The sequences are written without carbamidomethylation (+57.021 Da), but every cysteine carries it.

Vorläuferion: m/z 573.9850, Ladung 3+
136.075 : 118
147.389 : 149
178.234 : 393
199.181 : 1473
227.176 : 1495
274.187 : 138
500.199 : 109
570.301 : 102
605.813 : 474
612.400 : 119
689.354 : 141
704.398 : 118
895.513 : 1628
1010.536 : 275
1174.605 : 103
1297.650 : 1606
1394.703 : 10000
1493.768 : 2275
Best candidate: LIVPSAEDAPDRLAPR (99%)
Modified residues: none
Chemical formula: C75H126N22O24
Error: +1.0 ppm
Explained intensity: 94%
Bonds covered: 8 of 15
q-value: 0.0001
Protein: Uncharacterized protein LOC113504270 isoform X1 (LOC113504270, A0A7E5WPN8)
Residues: 760-775
Taxon: Trichoplusia ni
Precursor neutral mass: 1718.933 Da
Interpreted peaks:
y5 612.400
y8 895.513
y9 1010.536
y10^2 570.301
y11^2 605.813
y12 1297.650
y13 1394.703
y14 1493.768
b2 227.176
a2 199.181
int. PSAED 500.199

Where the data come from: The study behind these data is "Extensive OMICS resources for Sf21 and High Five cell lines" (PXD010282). The study covers Spodoptera frugiperda and Trichoplusia ni. Sample details: strain: High Five; material: cells; extract: tryptic peptides, high pH reversed-phase prefractionated; method: MaxQuant Andromeda peak list, HCD FTMS. Protease: trypsin. The peak lists were processed by MaxQuant, which moves fragments of known charge to their 1+ m/z.